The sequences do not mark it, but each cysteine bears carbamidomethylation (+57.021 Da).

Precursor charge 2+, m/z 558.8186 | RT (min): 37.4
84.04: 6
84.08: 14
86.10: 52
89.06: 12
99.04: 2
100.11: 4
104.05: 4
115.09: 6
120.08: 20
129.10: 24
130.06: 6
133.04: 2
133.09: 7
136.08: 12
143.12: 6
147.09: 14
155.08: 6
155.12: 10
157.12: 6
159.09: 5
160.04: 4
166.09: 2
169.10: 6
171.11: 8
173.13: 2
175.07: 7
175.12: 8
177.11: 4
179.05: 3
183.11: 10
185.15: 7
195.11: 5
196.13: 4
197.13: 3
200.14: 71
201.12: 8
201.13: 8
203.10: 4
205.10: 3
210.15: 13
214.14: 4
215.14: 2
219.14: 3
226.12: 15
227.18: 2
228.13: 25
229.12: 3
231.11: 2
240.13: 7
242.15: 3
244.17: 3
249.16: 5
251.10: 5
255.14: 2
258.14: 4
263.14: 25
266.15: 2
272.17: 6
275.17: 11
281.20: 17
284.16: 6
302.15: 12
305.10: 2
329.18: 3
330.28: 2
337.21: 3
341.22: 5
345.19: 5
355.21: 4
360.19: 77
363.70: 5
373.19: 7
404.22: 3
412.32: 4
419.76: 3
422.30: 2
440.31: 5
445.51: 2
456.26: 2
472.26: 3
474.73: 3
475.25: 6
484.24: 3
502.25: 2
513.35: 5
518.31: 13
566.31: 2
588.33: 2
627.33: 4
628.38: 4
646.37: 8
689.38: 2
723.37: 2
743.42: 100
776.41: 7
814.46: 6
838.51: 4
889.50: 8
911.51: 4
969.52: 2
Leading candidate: NILSTIAEKQ (confidence 99%)
PTMs: none | Elemental formula: C48H85N13O17 | Calculated monoisotopic mass: 1115.6186 Da | Precursor error: +3.6 ppm | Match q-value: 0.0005 | From protein: protein disulfide-isomerase (LOC112281717, A0A2K1KP63) | Protein positions: 358-367 | Neutral mass: 1115.623 Da
What each peak is: 84.04 = E-H2O immonium; 84.08 = K-NH3 immonium; 86.10 = L/I immonium; 200.14 = a2; 228.13 = b2; 258.14 = y2-NH3; 275.17 = y2; 329.18 = int. AEK; 341.22 = b3; 345.19 = y6²⁺; 404.22 = y3; 475.25 = y4; 588.33 = y5; 689.38 = y6; 776.41 = y7; 889.50 = y8

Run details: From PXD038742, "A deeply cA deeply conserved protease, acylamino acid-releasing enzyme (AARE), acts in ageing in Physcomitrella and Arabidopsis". Experimental condition: organism: Physcomitrella patens. Cleavage enzyme: trypsin. Instrument of acquisition: Q Exactive.